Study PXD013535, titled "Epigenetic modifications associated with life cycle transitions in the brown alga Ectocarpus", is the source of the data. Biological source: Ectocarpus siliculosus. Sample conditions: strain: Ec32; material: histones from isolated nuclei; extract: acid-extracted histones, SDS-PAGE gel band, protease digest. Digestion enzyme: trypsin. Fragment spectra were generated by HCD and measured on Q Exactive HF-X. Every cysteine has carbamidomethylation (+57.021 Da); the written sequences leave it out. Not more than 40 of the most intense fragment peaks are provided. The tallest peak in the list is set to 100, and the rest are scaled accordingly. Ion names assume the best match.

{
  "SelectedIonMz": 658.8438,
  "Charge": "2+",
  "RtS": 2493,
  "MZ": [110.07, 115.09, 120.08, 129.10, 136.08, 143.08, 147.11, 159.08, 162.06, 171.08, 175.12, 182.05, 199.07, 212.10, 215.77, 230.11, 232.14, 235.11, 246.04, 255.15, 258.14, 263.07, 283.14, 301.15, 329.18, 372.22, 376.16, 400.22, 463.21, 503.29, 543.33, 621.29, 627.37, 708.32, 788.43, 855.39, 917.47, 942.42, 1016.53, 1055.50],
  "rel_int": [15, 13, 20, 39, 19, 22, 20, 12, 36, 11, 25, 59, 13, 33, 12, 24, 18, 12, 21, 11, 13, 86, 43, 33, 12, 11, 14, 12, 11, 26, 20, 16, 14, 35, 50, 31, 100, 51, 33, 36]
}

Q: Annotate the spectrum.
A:
115.09,a2
143.08,b2
175.12,y1
212.10,b3-18
230.11,b3
232.14,y2
258.14,int SAV
283.14,b4-18
301.15,b4
329.18,int ASAV
372.22,a5
400.22,b5
503.29,y5
788.43,y8
917.47,y9
1016.53,y10

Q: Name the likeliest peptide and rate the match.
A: AASAVEEGVTAVGR
Confidence: almost certain

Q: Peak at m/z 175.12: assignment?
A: The ion at m/z 175.12 is y1, corresponding to the last residue (R), charge 1+.

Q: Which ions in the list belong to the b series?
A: b2, b3, b4 and b5.

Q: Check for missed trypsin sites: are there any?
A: No missed sites.

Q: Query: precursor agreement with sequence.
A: Since the calculated m/z is 658.8439, the error works out to -0.1 ppm.